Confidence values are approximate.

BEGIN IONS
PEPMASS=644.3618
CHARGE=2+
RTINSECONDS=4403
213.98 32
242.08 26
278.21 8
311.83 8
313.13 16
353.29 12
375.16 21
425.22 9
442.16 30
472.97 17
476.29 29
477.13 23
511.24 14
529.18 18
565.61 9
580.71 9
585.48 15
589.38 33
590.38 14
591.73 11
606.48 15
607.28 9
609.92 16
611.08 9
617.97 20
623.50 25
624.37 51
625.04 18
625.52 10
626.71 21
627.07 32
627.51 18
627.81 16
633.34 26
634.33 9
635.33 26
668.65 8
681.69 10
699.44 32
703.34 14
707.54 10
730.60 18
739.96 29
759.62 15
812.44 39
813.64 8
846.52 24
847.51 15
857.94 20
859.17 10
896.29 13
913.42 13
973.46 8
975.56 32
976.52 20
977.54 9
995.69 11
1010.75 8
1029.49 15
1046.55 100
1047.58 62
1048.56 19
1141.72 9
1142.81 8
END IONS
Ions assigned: 242.08 = b2 | 313.13 = b3 | 375.16 = y3 | 442.16 = b4 | 476.29 = y4 | 511.24 = b5-H2O | 529.18 = b5 | 589.38 = y5 | 590.38 = y5 iso1 | 624.37 = b6-H2O | 635.33 = precursor-H2O++ | 699.44 = b7 | 812.44 = b8 | 846.52 = y8 | 847.51 = y8 iso1 | 913.42 = b9 | 975.56 = y9 | 976.52 = y9 iso1 | 1029.49 = y10-NH3 | 1046.55 = y10 | 1047.58 = y10 iso1 | 1141.72 = b11 or y11-H2O
Proposed sequence: (+57.02)-ALAESIGITVEK
Confidence: high
Could also be: -
Molecular formula: C56H98N14O20
Theoretical neutral mass: 1286.7082 Da
Error: +0.7 ppm
Cleavages seen: 7 of 11
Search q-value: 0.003
Taxon: Escherichia coli

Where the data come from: Organism of origin: Escherichia coli. Recorded for this sample: material: cells. The proteins underwent trypsin digestion. Measured on LTQ Orbitrap Elite. Low-resolution MS/MS; allow 0.5 m/z on fragment masses.